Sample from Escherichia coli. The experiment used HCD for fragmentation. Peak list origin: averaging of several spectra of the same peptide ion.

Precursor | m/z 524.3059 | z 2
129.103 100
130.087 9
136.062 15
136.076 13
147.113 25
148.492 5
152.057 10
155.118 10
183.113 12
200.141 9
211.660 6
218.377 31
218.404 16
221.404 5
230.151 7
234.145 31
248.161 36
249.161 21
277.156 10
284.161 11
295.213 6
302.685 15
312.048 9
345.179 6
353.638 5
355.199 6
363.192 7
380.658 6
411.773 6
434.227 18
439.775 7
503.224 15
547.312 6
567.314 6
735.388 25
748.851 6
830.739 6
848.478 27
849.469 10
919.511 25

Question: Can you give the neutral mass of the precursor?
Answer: (m/z − 1.00728) × 2 = 1046.597 Da.

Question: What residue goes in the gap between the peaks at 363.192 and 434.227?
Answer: Gap of 71.035 observed, consistent with residue mass 71.037 for alanine (A).

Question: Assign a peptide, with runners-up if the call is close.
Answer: {"KAISTIAESK": "99%"}

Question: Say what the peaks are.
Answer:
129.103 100 y1-H2O+
130.087 9 y1-NH3+
136.062 15 unassigned
136.076 13 unassigned
147.113 25 y1+
148.492 5 unassigned
152.057 10 unassigned
155.118 10 unassigned
183.113 12 b2-NH3+
200.141 9 b2+
211.660 6 unassigned
218.377 31 unassigned
218.404 16 unassigned
221.404 5 unassigned
230.151 7 unassigned
234.145 31 y2+
248.161 36 unassigned
249.161 21 unassigned
277.156 10 unassigned
284.161 11 unassigned
295.213 6 b3-H2O+
302.685 15 unassigned
312.048 9 unassigned
345.179 6 y3-H2O+
353.638 5 unassigned
355.199 6 unassigned
363.192 7 y3+
380.658 6 unassigned
411.773 6 unassigned
434.227 18 y4+
439.775 7 unassigned
503.224 15 unassigned
547.312 6 y5+
567.314 6 unassigned
735.388 25 y7+
748.851 6 unassigned
830.739 6 unassigned
848.478 27 y8+
849.469 10 y8+ isotope
919.511 25 y9+

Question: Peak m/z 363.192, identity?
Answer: That peak, m/z 363.192, is y3+: the last 3 residues (ESK), charge 1+.

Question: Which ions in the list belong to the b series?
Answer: b2.